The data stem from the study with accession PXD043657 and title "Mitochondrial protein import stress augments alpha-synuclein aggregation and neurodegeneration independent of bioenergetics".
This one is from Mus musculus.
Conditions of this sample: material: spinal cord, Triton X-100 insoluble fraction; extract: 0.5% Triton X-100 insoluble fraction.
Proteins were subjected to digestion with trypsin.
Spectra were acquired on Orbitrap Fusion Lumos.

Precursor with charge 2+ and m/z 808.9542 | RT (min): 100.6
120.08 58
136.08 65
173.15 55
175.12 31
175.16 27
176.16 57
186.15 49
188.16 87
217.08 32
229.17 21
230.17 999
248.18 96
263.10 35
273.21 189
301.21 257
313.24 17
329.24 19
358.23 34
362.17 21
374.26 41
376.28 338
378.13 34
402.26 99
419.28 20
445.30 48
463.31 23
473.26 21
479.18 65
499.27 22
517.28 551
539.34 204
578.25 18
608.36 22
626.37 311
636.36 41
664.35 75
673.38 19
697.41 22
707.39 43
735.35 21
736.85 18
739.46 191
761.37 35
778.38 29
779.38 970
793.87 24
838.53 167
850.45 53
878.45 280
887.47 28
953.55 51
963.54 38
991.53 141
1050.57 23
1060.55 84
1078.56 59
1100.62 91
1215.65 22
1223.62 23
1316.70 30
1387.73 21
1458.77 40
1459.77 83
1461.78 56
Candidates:
1. [TMT6plex]-ATDFDVLSYK[TMT6plex]: 99%
Chemical formula: C69[13C]8H119N13[15N]2O22
Calculated mass: 1615.8863 Da
Precursor error: +4.7 ppm
Share of listed intensity explained: 85%
Protein match: Phosphatidylinositol-3-phosphatase SAC1 (Sacm1l, Q9EP69)
Residues: 92-101
Species: Mus musculus
Residues the ladder does not order: none
Annotation: 230.17: cleaved tag, 779.38: b5, 517.28: b3, 376.28: y1, 626.37: y3, 878.45: b6, 301.21: b1, 539.34: y2, 739.46: y4, 273.21: a1, 838.53: y5, 991.53: b7, 402.26: b2, 1100.62: y7, 1060.55: b8-H2O, 664.35: b4, 136.08: imm Y, 479.18: TDFD internal, 1078.56: b8, 120.08: imm F, 850.45: a6, 953.55: y6, 636.36: a4, 374.26: a2, 963.54: a7, 263.10: DF internal, 761.37: b5-H2O, 378.13: DFD internal, 217.08: TD internal, 1316.70: y9, 1050.57: a8, 1223.62: b9-H2O, 499.27: b3-H2O, 608.36: y3-H2O, 1215.65: y8, 362.17: FDV internal